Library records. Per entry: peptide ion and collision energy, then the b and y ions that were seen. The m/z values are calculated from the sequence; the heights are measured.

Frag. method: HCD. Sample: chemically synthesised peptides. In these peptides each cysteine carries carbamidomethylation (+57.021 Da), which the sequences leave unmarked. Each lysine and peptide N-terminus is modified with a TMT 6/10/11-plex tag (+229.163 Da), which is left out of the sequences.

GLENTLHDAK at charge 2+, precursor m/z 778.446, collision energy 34
287.192 9 b1
376.276 22 y1
400.276 10 b2
447.313 100 y2
514.290 4 y7++
529.318 21 b3
562.340 31 y3
643.361 14 b4
699.399 41 y4
744.409 23 b5
812.483 17 y5
857.493 31 b6
913.530 12 y6
994.552 17 b7
1027.573 14 y7
1109.579 60 b8
1156.616 5 y8
1180.616 7 b9

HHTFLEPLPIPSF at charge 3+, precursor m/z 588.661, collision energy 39
166.086 12 y1
252.648 2 b2++
253.118 33 y2
303.172 21 b3++
350.171 75 y3
367.229 14 b1
376.706 36 b4++
433.248 41 b5++
497.769 100 b6++
504.288 16 b2
546.295 98 b7++
602.837 18 b8++
605.336 17 b3
651.364 3 b9++
752.404 20 b4
865.488 16 b5
994.531 30 b6
1091.583 3 b7
1204.668 10 b8

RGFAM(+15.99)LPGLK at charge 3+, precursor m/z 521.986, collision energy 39
193.639 1 b1++
222.150 2 b2++
295.684 2 b3++
322.221 55 y4++
331.203 13 b4++
376.276 37 y1
378.763 2 y5++
386.271 3 b1
404.720 63 b5++
461.263 11 b6++
489.360 19 y2
509.789 2 b7++
538.300 4 b8++
546.381 62 y3
590.361 2 b3
643.434 100 y4
661.398 6 b4
756.518 4 y5
808.434 8 b5
921.518 3 b6

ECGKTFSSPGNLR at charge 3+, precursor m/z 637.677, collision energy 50
175.119 100 y1
288.203 14 y2
359.213 42 b1
402.246 5 y3
459.267 6 y4
467.265 17 b4++
517.789 14 b5++
519.243 21 b2
556.320 36 y5
576.265 14 b3
591.323 10 b6++
634.839 10 b7++
643.352 13 y6
678.355 5 b8++
730.384 14 y7
877.453 18 y8
933.523 3 b4
978.500 11 y9

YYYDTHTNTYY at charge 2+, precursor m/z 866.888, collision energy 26
182.081 1 y1
345.145 7 y2
393.234 7 b1
446.192 1 y3
536.750 30 b6++
556.297 7 b2
560.235 1 y4
587.274 46 b7++
644.296 55 b8++
694.820 79 b9++
719.360 7 b3
776.351 30 b10++
798.342 4 y6
834.387 100 b4
899.389 15 y7
935.435 54 b5
1072.494 37 b6
1173.541 15 b7
1287.584 3 b8
1340.543 1 y10